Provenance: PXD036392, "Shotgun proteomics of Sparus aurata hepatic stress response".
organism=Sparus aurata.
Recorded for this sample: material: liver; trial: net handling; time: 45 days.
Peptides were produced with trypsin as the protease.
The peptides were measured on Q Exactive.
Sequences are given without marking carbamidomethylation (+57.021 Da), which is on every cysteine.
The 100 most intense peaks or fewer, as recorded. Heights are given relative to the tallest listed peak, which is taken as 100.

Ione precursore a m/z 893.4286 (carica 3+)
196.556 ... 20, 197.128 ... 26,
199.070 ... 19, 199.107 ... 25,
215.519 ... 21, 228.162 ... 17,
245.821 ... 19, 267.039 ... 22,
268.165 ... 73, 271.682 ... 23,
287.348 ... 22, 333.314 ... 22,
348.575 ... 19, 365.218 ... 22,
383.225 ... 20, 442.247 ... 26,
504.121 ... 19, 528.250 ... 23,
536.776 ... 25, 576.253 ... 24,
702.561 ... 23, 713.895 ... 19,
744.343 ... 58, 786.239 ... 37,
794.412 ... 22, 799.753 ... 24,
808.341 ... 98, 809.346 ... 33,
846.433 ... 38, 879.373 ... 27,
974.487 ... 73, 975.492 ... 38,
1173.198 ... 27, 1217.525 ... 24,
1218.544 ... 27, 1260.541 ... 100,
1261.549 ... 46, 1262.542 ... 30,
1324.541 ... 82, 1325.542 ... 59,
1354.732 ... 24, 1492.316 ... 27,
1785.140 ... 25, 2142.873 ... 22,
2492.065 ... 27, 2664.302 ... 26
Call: PATLNSYVQPVALPTSCAPAGTM(+15.99)CR
ID confidence: 70%
Not ruled out: PATLNSYVQPVALPTSCAP(+15.99)AGTMCR - 15%
Measured neutral mass: 2677.264 Da
Peak labels (best match):
m/z 808.34: y7
m/z 879.37: y8
m/z 1324.54: y12
m/z 383.23: b4
m/z 846.43: b8
m/z 974.49: b9
m/z 1354.73: b13
m/z 576.25: y5-CH4SO
m/z 744.34: y7-CH4SO
m/z 1260.54: y12-CH4SO
m/z 365.22: b4-H2O
m/z 268.17: PVA internal
m/z 809.35: y7+i
m/z 975.49: b9+i
m/z 1261.55: y12-CH4SO+i
m/z 1262.54: y12-CH4SO+2i
m/z 1325.54: y12+i